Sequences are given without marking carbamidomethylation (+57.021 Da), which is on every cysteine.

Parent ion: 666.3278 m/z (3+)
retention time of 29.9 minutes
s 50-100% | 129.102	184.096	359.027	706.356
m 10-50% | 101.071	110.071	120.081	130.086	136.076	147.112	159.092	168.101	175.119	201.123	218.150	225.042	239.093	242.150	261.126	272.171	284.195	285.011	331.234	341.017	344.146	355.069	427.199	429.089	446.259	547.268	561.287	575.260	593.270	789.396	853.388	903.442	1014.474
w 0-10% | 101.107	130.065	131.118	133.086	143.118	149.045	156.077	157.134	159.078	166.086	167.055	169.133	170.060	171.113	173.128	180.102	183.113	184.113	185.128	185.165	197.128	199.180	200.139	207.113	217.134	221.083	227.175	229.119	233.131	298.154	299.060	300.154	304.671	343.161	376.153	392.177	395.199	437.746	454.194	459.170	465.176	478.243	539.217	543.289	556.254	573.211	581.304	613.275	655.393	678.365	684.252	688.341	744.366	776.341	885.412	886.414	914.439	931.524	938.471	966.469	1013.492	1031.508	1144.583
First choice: KWYDLM[Oxidation]IQNK[Succinyl]DDLAK (0.99)
Formula: C89H137N21O29S
Monoisotopic mass: 1995.9612 Da
Mass error: +0.2 ppm
Matched intensity: 49%
Bond coverage: 12 of 14
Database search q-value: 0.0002
Neutral mass: 1995.962 Da
Order not shown by the fragments: K1-Y3
Fragment matches: 147.112 is y1; 218.150 is y2; 331.234 is y3; 446.259 is y4; 561.287 is y5; 789.396 is y6; 395.199 is y6^2; 903.442 is y7; 1031.508 is y8; 1144.583 is y9; 478.243 is b3; 593.270 is b4; 706.356 is b5; 853.388 is b6; 427.199 is b6^2; 966.469 is b7; 129.102 is y1-H2O; 130.086 is y1-NH3; 200.139 is y2-H2O; 201.123 is y2-NH3; 886.414 is y7-NH3; 1013.492 is y8-H2O; 1014.474 is y8-NH3; 298.154 is b2-NH3; 575.260 is b4-H2O; 688.341 is b5-H2O; 101.107 is a1; 300.154 is internal-DLA; 344.146 is internal-DDL; 376.153 is internal-DLM[Oxidation]; 392.177 is internal-YDL; 459.170 is internal-K[Succinyl]DD; 465.176 is internal-WYD; 539.217 is internal-YDLM[Oxidation]; 573.211 is internal-NK[Succinyl]DD; 101.071 is imm Q; 136.076 is imm Y; 159.092 is imm W

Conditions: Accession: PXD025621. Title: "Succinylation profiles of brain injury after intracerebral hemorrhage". Source species: Mus musculus. The sample: strain: C57BL/6; material: brain tissue; treatment: sham (saline injection); time: 3 days after surgery; extract: succinyllysine-enriched peptides. Protein cleavage by trypsin. The peptide ions were fragmented by HCD; the mass spectrometer was Q Exactive HF.